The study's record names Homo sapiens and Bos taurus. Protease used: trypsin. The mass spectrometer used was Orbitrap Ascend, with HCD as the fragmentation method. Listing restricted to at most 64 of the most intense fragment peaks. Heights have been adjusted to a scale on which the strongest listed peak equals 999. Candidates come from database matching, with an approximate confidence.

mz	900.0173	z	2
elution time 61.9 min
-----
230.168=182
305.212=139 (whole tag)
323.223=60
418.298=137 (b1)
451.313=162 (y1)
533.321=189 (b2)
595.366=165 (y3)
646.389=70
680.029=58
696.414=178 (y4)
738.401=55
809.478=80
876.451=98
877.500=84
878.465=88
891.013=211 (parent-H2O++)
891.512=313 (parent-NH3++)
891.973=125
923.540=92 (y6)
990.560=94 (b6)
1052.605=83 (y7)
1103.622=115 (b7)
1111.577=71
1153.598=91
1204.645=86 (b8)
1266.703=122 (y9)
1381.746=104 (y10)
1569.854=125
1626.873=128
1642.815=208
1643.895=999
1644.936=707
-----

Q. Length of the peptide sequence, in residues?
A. Number of residues: 11.

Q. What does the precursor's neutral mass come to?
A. The m/z less the proton mass (1.00728), all multiplied by 2, is 1798.020 Da.

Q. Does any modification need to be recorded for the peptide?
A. Yes. Modification list: a TMTpro tag on the N-terminus and a TMTpro tag on K11.

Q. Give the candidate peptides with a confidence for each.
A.
1. [TMTpro]-LDLTENLTGSK[TMTpro] (confidence 99%)

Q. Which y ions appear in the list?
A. y1, y3, y4, y6, y7, y9 and y10.

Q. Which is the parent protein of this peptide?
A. Proliferation marker protein Ki-67 (MKI67, P46013, Homo sapiens), residues 1320 to 1330.

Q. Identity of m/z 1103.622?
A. Ion b7 is the peak at m/z 1103.622: the first 7 residues (LDLTENL), charge 1+.